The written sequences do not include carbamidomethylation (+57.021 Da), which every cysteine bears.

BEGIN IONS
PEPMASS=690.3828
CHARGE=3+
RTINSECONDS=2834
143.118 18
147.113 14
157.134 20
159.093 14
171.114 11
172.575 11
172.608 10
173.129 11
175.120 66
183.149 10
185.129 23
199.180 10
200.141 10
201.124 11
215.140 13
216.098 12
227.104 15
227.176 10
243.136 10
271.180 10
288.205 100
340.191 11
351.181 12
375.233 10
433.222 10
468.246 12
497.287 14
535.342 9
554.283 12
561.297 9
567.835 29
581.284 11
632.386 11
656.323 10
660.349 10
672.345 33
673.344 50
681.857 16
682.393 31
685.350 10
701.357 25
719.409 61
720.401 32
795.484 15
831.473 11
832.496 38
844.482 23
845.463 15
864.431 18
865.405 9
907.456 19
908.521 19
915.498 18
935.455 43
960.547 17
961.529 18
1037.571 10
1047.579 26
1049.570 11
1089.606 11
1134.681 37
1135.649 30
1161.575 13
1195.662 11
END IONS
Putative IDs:
  RHPYFYAPELLFFAK[Methyl]R: 0.85
Modifications: methylation on K15
Chemical formula: C103H145N25O21
Error: +10.6 ppm
Explained intensity: 29%
Bonds covered: 9 of 15
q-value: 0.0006
Observed mass: 2068.127 Da
Order not fixed by the main ion series: R1-Y4, P8-E9, F13-K15
Fragment annotation: 175.120 = y1+ | 535.342 = y4+ | 682.393 = y5+ | 795.484 = y6+ | 1134.681 = y9+ | 567.835 = y9++ | 554.283 = b4+ | 701.357 = b5+ | 351.181 = b5++ | 864.431 = b6+ | 935.455 = b7+ | 1161.575 = b9+ | 581.284 = b9++ | 685.350 = b11-H2O++ | 907.456 = a7+ | 340.191 = PEL internal

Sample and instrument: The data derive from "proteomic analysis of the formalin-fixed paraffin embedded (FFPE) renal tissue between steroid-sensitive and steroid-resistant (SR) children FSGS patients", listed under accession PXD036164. The sample was taken from Homo sapiens. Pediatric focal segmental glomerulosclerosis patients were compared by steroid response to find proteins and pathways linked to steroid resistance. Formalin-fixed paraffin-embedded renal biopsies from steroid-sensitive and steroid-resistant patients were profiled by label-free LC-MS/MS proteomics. Sample conditions: material: kidney biopsy, formalin-fixed paraffin-embedded; clinical group: focal segmental glomerulosclerosis (children). Proteolysis: trypsin. Instrument: Q Exactive HF; fragmentation: HCD.